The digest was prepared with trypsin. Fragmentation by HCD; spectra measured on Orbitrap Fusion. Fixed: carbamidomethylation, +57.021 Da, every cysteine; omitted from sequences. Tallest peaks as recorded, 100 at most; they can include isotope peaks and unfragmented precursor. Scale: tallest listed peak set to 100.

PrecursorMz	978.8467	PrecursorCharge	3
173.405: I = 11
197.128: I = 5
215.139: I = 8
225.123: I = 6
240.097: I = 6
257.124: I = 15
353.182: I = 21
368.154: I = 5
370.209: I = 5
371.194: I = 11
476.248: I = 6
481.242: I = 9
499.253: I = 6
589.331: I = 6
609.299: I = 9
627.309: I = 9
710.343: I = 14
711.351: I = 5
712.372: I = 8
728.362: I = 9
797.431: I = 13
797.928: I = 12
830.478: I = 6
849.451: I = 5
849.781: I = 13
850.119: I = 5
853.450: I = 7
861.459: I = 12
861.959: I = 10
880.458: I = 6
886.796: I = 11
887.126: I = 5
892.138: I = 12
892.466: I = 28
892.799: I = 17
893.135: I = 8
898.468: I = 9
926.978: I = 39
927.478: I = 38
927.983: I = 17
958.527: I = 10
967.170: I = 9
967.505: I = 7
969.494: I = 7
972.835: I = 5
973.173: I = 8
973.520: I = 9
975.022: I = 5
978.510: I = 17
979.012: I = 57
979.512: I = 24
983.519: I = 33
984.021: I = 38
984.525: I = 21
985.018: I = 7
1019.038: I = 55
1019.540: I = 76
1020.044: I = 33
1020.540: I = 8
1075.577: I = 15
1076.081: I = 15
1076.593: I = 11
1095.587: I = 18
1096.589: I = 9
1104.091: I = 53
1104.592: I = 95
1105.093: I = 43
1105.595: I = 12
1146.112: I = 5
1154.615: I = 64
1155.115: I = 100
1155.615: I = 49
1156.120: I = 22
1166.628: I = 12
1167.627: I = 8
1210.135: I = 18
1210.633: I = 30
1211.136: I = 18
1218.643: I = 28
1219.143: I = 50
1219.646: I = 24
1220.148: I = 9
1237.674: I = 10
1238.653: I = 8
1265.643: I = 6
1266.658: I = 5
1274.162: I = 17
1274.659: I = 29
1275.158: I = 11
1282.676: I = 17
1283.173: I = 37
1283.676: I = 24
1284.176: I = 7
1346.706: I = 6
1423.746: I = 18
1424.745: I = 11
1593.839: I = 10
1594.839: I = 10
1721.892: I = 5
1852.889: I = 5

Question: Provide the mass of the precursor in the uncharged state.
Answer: Taking the proton mass 1.00728 off the m/z and then multiplying by 3 gives 2933.518 Da.

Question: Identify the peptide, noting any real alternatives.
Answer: ELQQQTGLAIMQGIWAAHQQILATER
Confidence in the match: very strong

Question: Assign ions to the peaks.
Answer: 215.139 is a2, 225.123 is b2-H2O, 257.124 is int. QQ, 353.182 is b3-H2O, 370.209 is int. LQQ, 371.194 is b3, 476.248 is y4, 481.242 is b4-H2O, 499.253 is b4, 589.331 is y5, 609.299 is b5-H2O, 627.309 is b5, 710.343 is b6-H2O, 711.351 is b6-H2O isotope, 712.372 is y12++, 728.362 is b6, 797.431 is y14++, 797.928 is y14++ isotope, 830.478 is y7, 861.459 is y15++, 861.959 is y15++ isotope, 880.458 is b8-H2O, 898.468 is b8, 926.978 is y16++, 927.478 is y16++ isotope, 927.983 is y16++ 2nd isotope, 958.527 is y8, 969.494 is b9, 972.835 is precursor-H2O+++, 973.173 is precursor-H2O+++ isotope, 975.022 is y17-NH3++, 983.519 is y17++, 984.021 is y17++ isotope, 984.525 is y17++ 2nd isotope, 985.018 is y17++ 3rd isotope, 1019.038 is y18++, 1019.540 is y18++ isotope, 1020.044 is y18++ 2nd isotope, 1020.540 is y18++ 3rd isotope, 1075.577 is y19++, 1076.081 is y19++ isotope, 1095.587 is y9, 1096.589 is y9 isotope, 1104.091 is y20++, 1104.592 is y20++ isotope, 1105.093 is y20++ 2nd isotope, 1105.595 is y20++ 3rd isotope, 1146.112 is y21-NH3++, 1154.615 is y21++, 1155.115 is y21++ isotope, 1155.615 is y21++ 2nd isotope, 1156.120 is y21++ 3rd isotope, 1166.628 is y10, 1167.627 is y10 isotope, 1210.135 is y22-NH3++, 1210.633 is y22-NH3++ isotope, 1211.136 is y22-NH3++ 2nd isotope, 1218.643 is y22++, 1219.143 is y22++ isotope, 1219.646 is y22++ 2nd isotope, 1220.148 is y22++ 3rd isotope, 1237.674 is y11, 1265.643 is b23++, 1274.162 is y23-NH3++, 1274.659 is y23-NH3++ isotope, 1275.158 is y23-NH3++ 2nd isotope, 1282.676 is y23++, 1283.173 is y23++ isotope, 1283.676 is y23++ 2nd isotope, 1284.176 is y23++ 3rd isotope, 1346.706 is y24++, 1423.746 is y12, 1424.745 is y12 isotope, 1593.839 is y14, 1594.839 is y14 isotope, 1721.892 is y15

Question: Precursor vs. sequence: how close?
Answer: m/z calculated: 978.8467. Resulting error: 0.0 ppm.

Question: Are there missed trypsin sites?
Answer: There are none.